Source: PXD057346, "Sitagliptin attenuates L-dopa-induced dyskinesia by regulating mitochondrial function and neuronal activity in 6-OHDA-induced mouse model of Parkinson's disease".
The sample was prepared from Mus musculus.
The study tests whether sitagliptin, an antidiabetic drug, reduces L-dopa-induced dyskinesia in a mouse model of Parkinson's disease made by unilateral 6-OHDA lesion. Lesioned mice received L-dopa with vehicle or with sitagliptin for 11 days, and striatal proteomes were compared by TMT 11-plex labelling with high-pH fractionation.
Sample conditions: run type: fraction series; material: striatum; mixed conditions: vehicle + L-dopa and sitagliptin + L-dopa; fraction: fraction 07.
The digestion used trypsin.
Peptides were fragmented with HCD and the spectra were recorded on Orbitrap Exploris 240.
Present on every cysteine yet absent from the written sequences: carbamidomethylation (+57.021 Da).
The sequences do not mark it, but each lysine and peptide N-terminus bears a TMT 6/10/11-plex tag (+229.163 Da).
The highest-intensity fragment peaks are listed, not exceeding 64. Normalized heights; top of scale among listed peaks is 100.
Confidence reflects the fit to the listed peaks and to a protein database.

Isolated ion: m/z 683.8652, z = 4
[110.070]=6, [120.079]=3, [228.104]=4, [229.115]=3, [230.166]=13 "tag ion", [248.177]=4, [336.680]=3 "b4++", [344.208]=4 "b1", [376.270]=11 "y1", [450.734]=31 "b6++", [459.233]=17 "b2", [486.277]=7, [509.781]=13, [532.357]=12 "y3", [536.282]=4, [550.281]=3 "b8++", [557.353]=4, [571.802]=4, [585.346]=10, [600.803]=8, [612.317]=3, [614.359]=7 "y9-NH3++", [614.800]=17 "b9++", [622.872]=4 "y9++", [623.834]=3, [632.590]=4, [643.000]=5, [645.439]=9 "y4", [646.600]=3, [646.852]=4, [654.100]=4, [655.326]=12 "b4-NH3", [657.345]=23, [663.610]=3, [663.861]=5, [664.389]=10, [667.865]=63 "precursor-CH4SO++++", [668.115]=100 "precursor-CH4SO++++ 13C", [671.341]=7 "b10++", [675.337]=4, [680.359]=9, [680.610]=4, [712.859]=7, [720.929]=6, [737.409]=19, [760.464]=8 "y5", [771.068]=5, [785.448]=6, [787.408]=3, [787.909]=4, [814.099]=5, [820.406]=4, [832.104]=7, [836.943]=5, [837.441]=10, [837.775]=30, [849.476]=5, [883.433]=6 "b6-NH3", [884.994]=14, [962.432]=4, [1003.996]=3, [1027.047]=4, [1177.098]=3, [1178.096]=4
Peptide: NDGRIDAQEIM[Oxidation]QSLRDLGVK
Assignment confidence: 0.99
Formula: C109[13C]8H200N32[15N]2O38S
Precursor mass error: -13.7 ppm
Matched intensity: 52%
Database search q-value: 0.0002
Protein match: Mitochondrial adenyl nucleotide antiporter SLC25A25 (Slc25a25, A2ASZ8)
Protein positions: 94-113
Precursor neutral mass: 2731.432 Da